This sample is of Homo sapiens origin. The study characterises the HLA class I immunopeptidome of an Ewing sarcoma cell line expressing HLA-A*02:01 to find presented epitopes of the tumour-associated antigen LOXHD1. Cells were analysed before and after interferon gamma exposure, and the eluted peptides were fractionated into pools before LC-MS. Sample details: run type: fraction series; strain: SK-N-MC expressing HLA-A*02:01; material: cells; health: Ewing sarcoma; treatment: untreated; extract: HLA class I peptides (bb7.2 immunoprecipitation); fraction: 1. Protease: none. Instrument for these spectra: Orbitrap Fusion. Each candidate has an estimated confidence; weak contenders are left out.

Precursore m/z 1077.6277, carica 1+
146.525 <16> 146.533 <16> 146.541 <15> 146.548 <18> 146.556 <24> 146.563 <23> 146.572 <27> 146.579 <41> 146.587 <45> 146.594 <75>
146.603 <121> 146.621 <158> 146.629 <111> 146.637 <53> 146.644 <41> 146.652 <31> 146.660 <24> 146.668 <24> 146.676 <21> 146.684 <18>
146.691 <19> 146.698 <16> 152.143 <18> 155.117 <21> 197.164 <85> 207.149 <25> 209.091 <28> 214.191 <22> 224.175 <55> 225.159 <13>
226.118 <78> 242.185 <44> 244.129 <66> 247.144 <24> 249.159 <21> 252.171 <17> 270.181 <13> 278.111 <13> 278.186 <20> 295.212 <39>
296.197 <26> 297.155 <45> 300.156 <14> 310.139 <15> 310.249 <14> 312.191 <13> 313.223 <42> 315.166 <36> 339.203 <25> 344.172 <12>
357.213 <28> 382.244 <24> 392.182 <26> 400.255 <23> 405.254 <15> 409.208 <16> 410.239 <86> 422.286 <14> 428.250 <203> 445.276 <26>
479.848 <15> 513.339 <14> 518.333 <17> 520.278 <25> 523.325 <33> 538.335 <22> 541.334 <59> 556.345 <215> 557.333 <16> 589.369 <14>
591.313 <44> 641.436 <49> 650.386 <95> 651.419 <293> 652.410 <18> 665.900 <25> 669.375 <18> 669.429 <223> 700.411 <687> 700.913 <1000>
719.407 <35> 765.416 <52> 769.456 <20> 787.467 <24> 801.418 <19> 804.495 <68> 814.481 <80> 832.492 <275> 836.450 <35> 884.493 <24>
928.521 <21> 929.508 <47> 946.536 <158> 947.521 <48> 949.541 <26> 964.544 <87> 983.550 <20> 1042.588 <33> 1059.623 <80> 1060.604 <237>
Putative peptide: KLADKLYNL (confidence 0.99)
Modifications: none
Chemical formula: C50H84N12O14
Calculated mass: 1076.6230 Da
Precursor error: -2.4 ppm
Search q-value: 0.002
Source protein: Guanosine-3',5'-bis(diphosphate) 3'-pyrophosphohydrolase MESH1 (HDDC3, Q8N4P3)
Taxon: Homo sapiens
Peaks accounted for: 651.419 -> b6-H2O, 832.492 -> b7, 1060.604 -> precursor-NH3, 669.429 -> b6, 556.345 -> b5, 428.250 -> b4, 946.536 -> b8, 650.386 -> y5, 410.239 -> b4-H2O, 1059.623 -> precursor-H2O, 814.481 -> b7-H2O, 804.495 -> a7, 765.416 -> y6, 641.436 -> a6, 929.508 -> b8-NH3, 242.185 -> b2, 313.223 -> b3, 315.166 -> internal-ADK, 836.450 -> y7, 357.213 -> internal-DKL, 949.541 -> y8, 520.278 -> internal-DKLY, 400.255 -> a4, 538.335 -> b5-H2O, 214.191 -> a2, 928.521 -> b8-H2O, 409.208 -> y3, 300.156 -> internal-LAD